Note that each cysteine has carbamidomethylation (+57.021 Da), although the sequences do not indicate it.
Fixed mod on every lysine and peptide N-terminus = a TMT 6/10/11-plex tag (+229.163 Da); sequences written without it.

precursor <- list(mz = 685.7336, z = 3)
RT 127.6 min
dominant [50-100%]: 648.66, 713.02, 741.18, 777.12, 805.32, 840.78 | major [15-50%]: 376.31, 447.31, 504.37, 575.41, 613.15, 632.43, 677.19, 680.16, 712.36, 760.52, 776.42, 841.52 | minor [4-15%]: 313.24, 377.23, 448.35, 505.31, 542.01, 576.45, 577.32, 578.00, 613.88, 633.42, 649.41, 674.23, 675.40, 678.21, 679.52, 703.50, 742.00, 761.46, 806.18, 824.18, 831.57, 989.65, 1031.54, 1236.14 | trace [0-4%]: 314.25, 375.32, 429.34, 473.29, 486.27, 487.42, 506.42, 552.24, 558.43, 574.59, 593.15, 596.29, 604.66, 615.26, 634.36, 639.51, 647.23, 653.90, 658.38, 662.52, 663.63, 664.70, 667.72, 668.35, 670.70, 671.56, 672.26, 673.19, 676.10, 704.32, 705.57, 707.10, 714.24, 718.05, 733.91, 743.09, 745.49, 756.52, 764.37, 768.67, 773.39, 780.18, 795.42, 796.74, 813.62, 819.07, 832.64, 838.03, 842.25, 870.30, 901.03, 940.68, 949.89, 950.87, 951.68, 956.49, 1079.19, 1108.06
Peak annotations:
840.78	b21++
805.32	b20++
741.18	b18++
648.66	b15++
677.19	b16++
376.31	y1
504.37	y3
712.36	b17++
776.42	b19++
613.15	b14++
841.52	a9
447.31	y2
632.43	y5
760.52	y7
575.41	y4
505.31	y3 M+1
761.46	y7 M+1
448.35	y2 M+1
377.23	y1 M+1
576.45	y4 M+1
703.50	y6
542.01	b12++
704.32	y6 M+1
Likeliest peptide: AAAAAAAAAAAAAAAGAGAGAK (probable)
Chemical formula: C82[13C]8H153N25[15N]2O27
Theoretical neutral mass: 2054.1638 Da
Backbone bonds with an ion: 9 of 21
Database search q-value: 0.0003
From protein: Solute carrier family 12 member 2 (SLC12A2, P55011)
Location: 93-114
Neutral mass: 2054.179 Da

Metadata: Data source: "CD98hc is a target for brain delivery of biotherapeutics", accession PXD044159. Derived from Homo sapiens. Digestion protease: trypsin. Instrument and fragmentation method: Orbitrap Fusion, CID. Fragment tolerance: 0.5 m/z.